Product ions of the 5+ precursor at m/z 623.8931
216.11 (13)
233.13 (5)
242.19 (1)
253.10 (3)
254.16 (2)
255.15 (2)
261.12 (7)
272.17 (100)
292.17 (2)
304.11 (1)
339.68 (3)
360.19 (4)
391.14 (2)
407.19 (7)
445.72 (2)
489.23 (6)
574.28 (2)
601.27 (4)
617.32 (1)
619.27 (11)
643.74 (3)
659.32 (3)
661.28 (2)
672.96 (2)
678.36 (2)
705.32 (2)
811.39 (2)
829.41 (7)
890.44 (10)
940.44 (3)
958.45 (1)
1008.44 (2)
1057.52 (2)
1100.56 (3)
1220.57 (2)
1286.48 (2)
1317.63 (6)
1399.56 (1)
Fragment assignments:
* 216.11 = a1
* 233.13 = internal PY-CO
* 242.19 = internal LK
* 254.16 = y2-H2O
* 255.15 = y2-NH3
* 261.12 = internal PY
* 272.17 = y2
* 292.17 = internal YK
* 339.68 = y5++
* 360.19 = internal PYV
* 391.14 = b2
* 407.19 = internal DYK
* 445.72 = y7++
* 489.23 = internal PYVE
* 619.27 = internal PDYKD
* 643.74 = b10++
* 661.28 = b5
* 678.36 = y5
* 890.44 = y7
* 1008.44 = b16++
* 1100.56 = y9
* 1286.48 = b10
* 1399.56 = b11
Peptide: [Carbamidomethyl]-WM[Oxidation]NVGHEDDELKPYVEPLPDYKDPR (35%)
Observed mass: 3114.429 Da

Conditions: Species: Homo sapiens. Recorded for this sample: strain: 293A; material: immunopurified MARK2 gel band from transfected cells; genotype: MARK2-K82R (kinase inactive) overexpression. The sample was digested using trypsin. The instrument in this experiment was Q Exactive HF; ions were fragmented by HCD.